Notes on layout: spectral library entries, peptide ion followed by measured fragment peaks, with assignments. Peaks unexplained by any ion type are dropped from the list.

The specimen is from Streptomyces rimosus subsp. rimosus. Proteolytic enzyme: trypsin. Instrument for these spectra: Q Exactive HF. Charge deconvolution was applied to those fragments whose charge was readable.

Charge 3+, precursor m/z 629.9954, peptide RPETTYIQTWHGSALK
130.087: 28 y1-NH3
136.076: 42 immonium Y
147.113: 29 y1
159.092: 30 immonium W
475.290: 28 y5
567.289: 13 b5-H2O
585.300: 36 b5
720.371: 20 a6
748.364: 100 b6
779.382: 20 b13(2+)
798.428: 22 y7
814.899: 14 b14(2+)
833.458: 23 a7
861.449: 44 b7
899.478: 33 y8
989.508: 26 b8
1010.509: 17 y9-NH3
1090.556: 24 b9
1276.631: 13 b10
1470.714: 16 b12
1539.729: 23 b13-H2O
1610.772: 22 b14-H2O
Probability correct: 99%

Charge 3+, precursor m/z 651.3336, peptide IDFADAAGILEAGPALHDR
175.119: 24 y1
187.072: 16 int AD
191.118: 11 int FA-CO
201.124: 23 a2
219.113: 9 int FA
229.119: 35 b2
235.108: 13 int DF-CO
242.151: 8 int AGI
243.134: 9 int LE
258.109: 16 int ADA
263.103: 12 int DF
290.147: 9 y2
315.131: 18 int DAAG
334.140: 20 int DFA
376.187: 14 b3
427.207: 33 y3
449.167: 7 int DFAD
611.330: 9 y5
708.380: 59 y6
761.348: 12 b8
765.401: 94 y7
836.438: 91 y8
947.469: 16 y9-H2O
965.481: 74 y9
1078.567: 100 y10
1191.649: 11 y11
1248.673: 40 y12
1301.697: 48 y13-H2O
Probability correct: 99%

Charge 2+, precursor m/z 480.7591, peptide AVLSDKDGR
72.082: 25 immonium V
84.082: 6 immonium K-NH3
86.097: 50 immonium L/I
112.088: 2 immonium R-NH3
143.118: 75 a2
171.113: 48 b2
173.129: 3 int LS-CO
175.119: 9 y1
201.124: 5 int LS
232.141: 38 y2
284.197: 4 b3
295.650: 3 y5(2+)
347.168: 5 y3
475.264: 18 y4
590.292: 15 y5
659.308: 4 y6-H2O
677.323: 79 y6
729.381: 3 b7
772.394: 7 y7-H2O
773.382: 3 y7-NH3
790.408: 100 y7
889.476: 11 y8
Probability correct: 99%

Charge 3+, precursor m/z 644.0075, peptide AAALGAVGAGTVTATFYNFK
136.076: 22 immonium Y
143.082: 75 b2
145.097: 16 int TA-CO
147.113: 21 y1
157.134: 24 int AL-CO
173.093: 16 int TA
185.129: 15 int AL
214.119: 100 b3
242.151: 21 int ALG
294.182: 28 y2
299.208: 21 a4
313.187: 18 int AALG
327.200: 18 b4
384.224: 16 b5
391.199: 18 y3-NH3
408.226: 44 y3
455.263: 24 b6
496.253: 16 y8(2+)
554.336: 16 b7
571.290: 69 y4
718.359: 59 y5
819.406: 83 y6
890.443: 58 y7
973.476: 26 y8-H2O
991.491: 92 y8
Probability correct: 99%